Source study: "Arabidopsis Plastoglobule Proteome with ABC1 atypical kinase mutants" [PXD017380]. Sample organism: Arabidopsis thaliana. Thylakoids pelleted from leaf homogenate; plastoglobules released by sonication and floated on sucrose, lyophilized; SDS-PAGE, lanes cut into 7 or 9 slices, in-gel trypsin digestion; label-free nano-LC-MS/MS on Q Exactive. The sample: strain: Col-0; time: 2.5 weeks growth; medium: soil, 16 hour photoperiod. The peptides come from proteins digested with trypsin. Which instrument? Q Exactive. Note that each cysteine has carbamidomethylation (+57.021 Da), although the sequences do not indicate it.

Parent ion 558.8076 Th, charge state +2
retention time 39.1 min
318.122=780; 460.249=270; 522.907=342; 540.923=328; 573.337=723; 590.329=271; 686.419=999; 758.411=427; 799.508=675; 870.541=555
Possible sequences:
1. DMALILDVAR | 99%
Modified residues: none | Calculated mass: 1115.6009 Da | Error: -0.2 ppm | Bond coverage: 5 of 9 | Neutral mass: 1115.601 Da
Identified fragments:
318.122=780 = n/a; 460.249=270 = y4; 522.907=342 = n/a; 540.923=328 = n/a; 573.337=723 = y5; 590.329=271 = n/a; 686.419=999 = y6; 758.411=427 = n/a; 799.508=675 = y7; 870.541=555 = y8